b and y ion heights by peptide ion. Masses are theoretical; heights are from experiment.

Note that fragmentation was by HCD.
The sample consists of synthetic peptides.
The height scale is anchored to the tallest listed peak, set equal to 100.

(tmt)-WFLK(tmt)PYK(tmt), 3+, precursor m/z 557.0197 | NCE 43
318.700 1 y3 2+
376.276 40 y1
416.250 40 b1
497.328 13 y4 2+
517.334 18 b4 2+
539.339 13 y2
553.871 10 y5 2+
563.318 33 b2
627.405 16 y6 2+
636.392 100 y3
647.392 2 b6 2+
676.402 18 b3
993.650 3 y4
1106.734 1 y5

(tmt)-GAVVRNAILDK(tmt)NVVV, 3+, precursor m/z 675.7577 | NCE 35
217.155 5 y2
356.737 18 b5 2+
413.758 9 b6 2+
449.277 5 b7 2+
457.297 9 b3
505.819 9 b8 2+
556.366 9 b4
562.361 9 b9 2+
619.875 100 b10 2+
787.524 32 y5
826.510 9 b6
902.551 9 y6
1015.635 5 y7

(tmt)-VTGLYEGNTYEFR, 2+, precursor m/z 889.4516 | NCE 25
175.119 33 y1
322.187 94 y2
329.239 100 b1
430.286 36 b2
451.230 6 y3
487.308 18 b3
600.392 43 b4
614.293 6 y4
715.341 7 y5
763.455 29 b5
829.384 5 y6
886.405 51 y7
892.498 50 b6
949.519 7 b7
1015.448 23 y8
1063.562 13 b8
1164.610 14 b9
1178.511 32 y9
1291.595 10 y10
1327.673 12 b10
1348.617 31 y11
1449.664 81 y12
1456.716 58 b11
1603.784 14 b12

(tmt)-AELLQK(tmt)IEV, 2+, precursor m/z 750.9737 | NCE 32
301.207 20 b1
430.250 29 b2
543.334 21 b3
571.371 60 b6 2+
627.913 68 b7 2+
656.418 20 b4
692.434 100 b8 2+
717.471 14 y4
784.477 13 b5
845.529 13 y5
958.613 11 y6
1071.698 10 y7
1200.740 8 y8

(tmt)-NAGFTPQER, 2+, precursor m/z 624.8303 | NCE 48
175.119 100 y1
304.162 13 y2
344.213 38 b1
415.250 18 b2
432.220 2 y3
472.272 58 b3
529.273 20 y4
619.340 38 b4
630.321 3 y5
720.388 13 b5
834.410 4 y7
905.448 4 y8
945.499 2 b7